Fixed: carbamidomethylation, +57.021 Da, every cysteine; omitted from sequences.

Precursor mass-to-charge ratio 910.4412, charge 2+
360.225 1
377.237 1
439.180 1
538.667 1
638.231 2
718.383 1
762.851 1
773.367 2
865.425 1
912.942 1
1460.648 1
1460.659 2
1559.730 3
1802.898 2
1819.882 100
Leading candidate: IFVQK[+72.0211]CAQCHTVEK 35%
Observed mass: 1818.868 Da
Interpreted peaks: 773.37 [y_6] | 1460.66 [y_11] | 1559.73 [y_12] | 360.23 [b_3] | 1819.88 [prec]

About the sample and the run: The sample was prepared from Mus musculus. Sample details: material: kidney. The proteins had been digested by trypsin. Acquired on timsTOF Pro. Multiply charged fragments may be listed at their singly charged m/z, since the data were charge-deconvoluted.